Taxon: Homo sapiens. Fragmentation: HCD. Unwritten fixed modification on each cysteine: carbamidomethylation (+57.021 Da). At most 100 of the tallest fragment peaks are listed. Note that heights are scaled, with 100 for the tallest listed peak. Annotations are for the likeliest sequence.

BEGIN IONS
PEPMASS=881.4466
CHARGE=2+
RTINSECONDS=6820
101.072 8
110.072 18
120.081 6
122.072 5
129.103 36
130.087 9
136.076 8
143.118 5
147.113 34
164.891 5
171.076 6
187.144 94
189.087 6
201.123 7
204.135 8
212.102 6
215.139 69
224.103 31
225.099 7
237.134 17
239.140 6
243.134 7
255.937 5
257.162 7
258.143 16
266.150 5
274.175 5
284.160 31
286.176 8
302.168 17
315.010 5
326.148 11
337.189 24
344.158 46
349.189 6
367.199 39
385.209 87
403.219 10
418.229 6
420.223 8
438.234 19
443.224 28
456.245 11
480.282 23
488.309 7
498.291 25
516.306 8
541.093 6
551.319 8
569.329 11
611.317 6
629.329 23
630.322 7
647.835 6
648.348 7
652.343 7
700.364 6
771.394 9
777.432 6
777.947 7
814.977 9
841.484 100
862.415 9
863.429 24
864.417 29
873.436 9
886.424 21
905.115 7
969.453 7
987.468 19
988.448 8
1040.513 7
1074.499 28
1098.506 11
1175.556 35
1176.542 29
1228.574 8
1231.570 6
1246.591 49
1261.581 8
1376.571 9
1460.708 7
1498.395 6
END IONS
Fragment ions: 187.14 a2 | 385.21 b4-H2O | 215.14 b2 | 1246.59 y13 | 344.16 y3 | 1175.56 y12 | 284.16 b3-H2O | 443.22 y4 | 1074.50 y11 | 498.29 b5-H2O | 629.33 y6 | 886.42 y9 | 987.47 y10 | 110.07 imm(H) | 237.13 VH internal | 302.17 b3 | 258.14 ASV internal | 326.15 y3-H2O | 569.33 b6-H2O | 403.22 b4 | 771.39 y8 | 516.31 b5 | 1228.57 y13-H2O | 286.18 TIA internal | 225.10 HS internal | 1460.71 y15 | 488.31 a5 | 969.45 y10-H2O | 201.12 LS internal | 189.09 y2-H2O | 700.36 y7 | 611.32 y6-H2O | 274.18 a3
Rank 1: TLSTIATSTDAASVVHST
Confidence: secure
PTMs: none | Chemical formula: C73H124N20O30 | Precursor error: -0.3 ppm | Matched intensity: 53% | Neutral mass: 1760.879 Da